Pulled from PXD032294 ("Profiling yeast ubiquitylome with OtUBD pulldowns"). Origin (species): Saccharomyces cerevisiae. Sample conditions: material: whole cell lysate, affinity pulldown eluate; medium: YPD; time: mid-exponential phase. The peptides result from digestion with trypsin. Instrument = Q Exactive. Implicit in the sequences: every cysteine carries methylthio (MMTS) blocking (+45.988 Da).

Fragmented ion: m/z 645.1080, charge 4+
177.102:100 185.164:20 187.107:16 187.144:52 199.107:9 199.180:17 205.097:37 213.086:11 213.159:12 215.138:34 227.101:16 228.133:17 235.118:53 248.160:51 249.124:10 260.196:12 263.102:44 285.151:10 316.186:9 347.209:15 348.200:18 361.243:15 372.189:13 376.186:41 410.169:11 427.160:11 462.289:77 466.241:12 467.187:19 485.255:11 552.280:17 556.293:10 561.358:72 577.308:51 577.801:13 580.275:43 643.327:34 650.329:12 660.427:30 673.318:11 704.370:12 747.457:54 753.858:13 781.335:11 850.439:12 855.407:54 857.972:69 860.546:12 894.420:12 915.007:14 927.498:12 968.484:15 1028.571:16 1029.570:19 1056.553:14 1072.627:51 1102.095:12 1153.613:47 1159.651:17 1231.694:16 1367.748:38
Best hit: AVGFFDLLPHIHASPDISVVTLTK (prob. 99%)
Modified residues: none
Precursor mass error: +1.0 ppm
Intensity explained: 41%
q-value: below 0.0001
Neutral mass: 2576.403 Da
Matched peaks:
177.102 100 ?
185.164 20 ?
187.107 16 ?
187.144 52 ?
199.107 9 ?
199.180 17 ?
205.097 37 ?
213.086 11 ?
213.159 12 ?
215.138 34 ?
227.101 16 ?
228.133 17 b3
235.118 53 ?
248.160 51 y2
249.124 10 ?
260.196 12 ?
263.102 44 ?
285.151 10 ?
316.186 9 int. TLT
347.209 15 ?
348.200 18 int. LPH
361.243 15 y3
372.189 13 ?
376.186 41 int. FDL
410.169 11 int. FFD
427.160 11 ?
462.289 77 y4
466.241 12 ?
467.187 19 ?
485.255 11 ?
552.280 17 ?
556.293 10 int. PHIHA
561.358 72 y5
577.308 51 ?
577.801 13 ?
580.275 43 ?
643.327 34 int. PHIHAS
650.329 12 ?
660.427 30 y6
673.318 11 ?
704.370 12 ?
747.457 54 y7
753.858 13 ?
781.335 11 ?
850.439 12 ?
855.407 54 ?
857.972 69 y16^2
860.546 12 y8
894.420 12 ?
915.007 14 ?
927.498 12 ?
968.484 15 ?
1028.571 16 y19^2
1029.570 19 ?
1056.553 14 ?
1072.627 51 y10
1102.095 12 y20^2
1153.613 47 ?
1159.651 17 y11
1231.694 16 ?
1367.748 38 y13